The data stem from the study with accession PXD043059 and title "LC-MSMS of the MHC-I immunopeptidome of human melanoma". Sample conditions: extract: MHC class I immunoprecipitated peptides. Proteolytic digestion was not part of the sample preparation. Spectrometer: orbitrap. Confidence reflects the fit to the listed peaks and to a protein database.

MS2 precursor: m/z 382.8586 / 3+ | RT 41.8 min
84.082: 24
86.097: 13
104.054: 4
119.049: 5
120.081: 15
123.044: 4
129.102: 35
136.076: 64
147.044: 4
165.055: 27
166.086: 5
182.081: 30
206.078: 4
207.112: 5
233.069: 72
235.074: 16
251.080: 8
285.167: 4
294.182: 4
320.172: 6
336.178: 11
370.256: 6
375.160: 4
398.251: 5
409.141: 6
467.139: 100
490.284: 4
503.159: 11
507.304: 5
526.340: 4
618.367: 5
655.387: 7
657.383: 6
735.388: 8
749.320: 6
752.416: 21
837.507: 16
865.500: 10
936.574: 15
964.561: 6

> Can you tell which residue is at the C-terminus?
It is tyrosine (Y).

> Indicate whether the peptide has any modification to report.
No.

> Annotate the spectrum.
{"imm K-NH3": 84.082, "imm L/I": 86.097, "imm M": 104.054, "imm Y": 136.076, "y1": 182.081, "b2": 320.172, "b4": 490.284, "b5": 618.367}

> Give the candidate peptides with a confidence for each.
RYIGKTMDY
Reliability: firm

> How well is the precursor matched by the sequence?
We calculate m/z 382.8586, so the error is 0.0 ppm.

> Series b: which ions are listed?
b2, b4 and b5.

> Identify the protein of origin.
Large ribosomal subunit protein uL24m (MRPL24, Q96A35), residues 96 to 104.

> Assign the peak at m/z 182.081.
The signal at m/z 182.081 is annotated y1: the last residue (Y), charge 1+.